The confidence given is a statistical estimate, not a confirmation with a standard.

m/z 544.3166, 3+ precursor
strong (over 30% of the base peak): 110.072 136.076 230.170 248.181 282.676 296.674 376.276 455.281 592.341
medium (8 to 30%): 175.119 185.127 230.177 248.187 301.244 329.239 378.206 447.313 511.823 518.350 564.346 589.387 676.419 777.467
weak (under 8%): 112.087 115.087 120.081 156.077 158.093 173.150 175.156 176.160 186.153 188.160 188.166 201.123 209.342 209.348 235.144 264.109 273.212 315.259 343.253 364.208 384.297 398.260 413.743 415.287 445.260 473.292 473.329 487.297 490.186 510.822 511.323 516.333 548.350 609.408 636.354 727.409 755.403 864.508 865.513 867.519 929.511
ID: [+229.1629]-VS[-18.0106]GHYVTSAAAK[+229.1629] (90%)
Molecular formula: C68[13C]8H121N17[15N]2O20; Calculated monoisotopic mass: 1629.9244 Da; Share of listed intensity explained: 67%; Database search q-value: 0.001; Source protein: Cordon-bleu protein-like 1 (COBLL1, Q53SF7); Position in protein: 875-886; Taxon: Homo sapiens; Neutral mass: 1629.928 Da; Residues the ladder does not order: none
Assignments: 110.072 (immonium H) | 136.076 (immonium Y) | 201.123 (internal-VT) | 230.170 (whole tag) | 264.109 (internal-S[-18.0106]GH) | 296.674 (b4(2+)) | 301.244 (a1) | 329.239 (b1) | 376.276 (y1) | 378.206 (b5(2+)) | 398.260 (b2) | 447.313 (y2) | 455.281 (b3) | 518.350 (y3) | 564.346 (a4) | 589.387 (y4) | 592.341 (b4) | 676.419 (y5) | 727.409 (a5) | 755.403 (b5) | 777.467 (y6)

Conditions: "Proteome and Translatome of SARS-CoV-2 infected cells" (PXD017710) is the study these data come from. The sample was sourced from Homo sapiens. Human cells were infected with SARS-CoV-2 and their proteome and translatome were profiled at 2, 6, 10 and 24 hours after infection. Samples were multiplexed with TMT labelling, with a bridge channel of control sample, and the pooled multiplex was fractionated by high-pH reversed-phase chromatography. Experimental condition: run type: fraction series; material: cells; fraction: 8. The peptides result from digestion with trypsin. Instrument and fragmentation method: Q Exactive HF, HCD.